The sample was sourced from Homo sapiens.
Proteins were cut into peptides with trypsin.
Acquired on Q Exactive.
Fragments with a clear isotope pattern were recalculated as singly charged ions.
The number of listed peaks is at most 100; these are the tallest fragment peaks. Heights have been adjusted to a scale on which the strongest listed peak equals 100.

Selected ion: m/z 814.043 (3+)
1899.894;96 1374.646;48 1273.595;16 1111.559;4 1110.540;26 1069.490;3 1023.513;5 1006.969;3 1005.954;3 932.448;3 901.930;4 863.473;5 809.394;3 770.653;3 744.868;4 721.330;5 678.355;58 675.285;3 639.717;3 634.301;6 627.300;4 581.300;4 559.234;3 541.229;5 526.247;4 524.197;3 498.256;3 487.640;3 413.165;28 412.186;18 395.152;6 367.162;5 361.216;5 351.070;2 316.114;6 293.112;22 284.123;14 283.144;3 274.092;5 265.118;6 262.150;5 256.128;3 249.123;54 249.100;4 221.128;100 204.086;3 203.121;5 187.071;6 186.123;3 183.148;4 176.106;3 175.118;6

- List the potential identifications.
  {"TFYEPGEEITYSC[Carbamidomethyl]K[Carbamidomethyl]PGYVSR": 0.90}

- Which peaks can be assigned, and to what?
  {"175.118": "y1 +R", "262.150": "y2 +S", "361.216": "y3 +V", "581.300": "y5 +GY", "678.355": "y6 +P", "863.473": "y7 +K[Carbamidomethyl]", "1023.513": "y8 +C[Carbamidomethyl]", "1110.540": "y9 +S", "1273.595": "y10 +Y", "1374.646": "y11 +T", "901.930": "y15(2+)", "1899.894": "y16 +P", "249.123": "b2 +TF", "412.186": "b3 +Y", "541.229": "b4 +E", "1005.954": "y17-18(2+)", "221.128": "a2", "187.071": "internal-GE", "265.118": "internal-TY", "284.123": "internal-EPG", "293.112": "internal-YE", "316.114": "internal-GEE", "413.165": "internal-EPGE", "526.247": "internal-PGEEI", "627.300": "internal-PGEEIT"}

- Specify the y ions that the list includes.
  y1, y2, y3, y5, y6, y7, y8, y9, y10, y11, y15 and y16.

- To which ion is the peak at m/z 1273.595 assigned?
  The peak at m/z 1273.595 is assigned to y10, which represents the last 10 residues (YSCKPGYVSR), charge 1+.